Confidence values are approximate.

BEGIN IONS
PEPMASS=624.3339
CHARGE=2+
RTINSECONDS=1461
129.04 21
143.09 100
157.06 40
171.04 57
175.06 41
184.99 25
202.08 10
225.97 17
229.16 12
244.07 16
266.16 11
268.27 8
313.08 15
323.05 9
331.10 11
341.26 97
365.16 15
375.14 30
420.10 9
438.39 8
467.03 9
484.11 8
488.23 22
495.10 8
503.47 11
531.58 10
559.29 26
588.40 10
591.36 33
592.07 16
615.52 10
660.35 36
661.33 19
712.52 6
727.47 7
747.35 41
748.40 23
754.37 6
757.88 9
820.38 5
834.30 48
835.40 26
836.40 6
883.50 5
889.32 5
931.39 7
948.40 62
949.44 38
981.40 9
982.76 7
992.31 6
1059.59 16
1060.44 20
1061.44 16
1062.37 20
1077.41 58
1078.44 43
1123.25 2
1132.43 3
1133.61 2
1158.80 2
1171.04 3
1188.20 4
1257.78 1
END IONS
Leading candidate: AVENSSTAISIR, probability 99%
Formula: C51H90N16O20
Precursor error: +1.2 ppm
Share of listed intensity explained: 63%
From protein: Proteasome subunit alpha type (psma3.L, Q8AVD2)
Neutral mass: 1246.653 Da
Order not fixed by the main ion series: A1-V2, S10-I11
Labelled peaks:
* 143.09 = a2
* 948.40 = y9
* 1077.41 = y10
* 171.04 = b2
* 834.30 = y8
* 1078.44 = y10 iso1
* 747.35 = y7
* 175.06 = y1
* 157.06 = y1-H2O
* 949.44 = y9 iso1
* 660.35 = y6
* 375.14 = y3
* 835.40 = y8 iso1
* 559.29 = y5
* 748.40 = y7 iso1
* 488.23 = y4
* 1060.44 = y10-NH3
* 661.33 = y6 iso1
* 1061.44 = y10-NH3 iso1
* 365.16 = y7-H2O++
* 331.10 = y6++
* 615.52 = precursor-H2O++
* 484.11 = b5-NH3
* 931.39 = y9-NH3

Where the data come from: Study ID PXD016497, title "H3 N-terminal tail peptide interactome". Material from Xenopus laevis was analysed. Streptavidin beads carrying biotinylated H3.3 tail peptides incubated with interphase or mitotic egg extracts, washed, on-bead trypsin/LysC digestion, C18 StageTip desalting; RSLCnano nanoLC coupled to an Orbitrap Fusion Tribrid; Sequest HF search (Proteome Discoverer). The digestion used trypsin. The fragments were produced by HCD. Fragment m/z values are accurate only to about 0.5.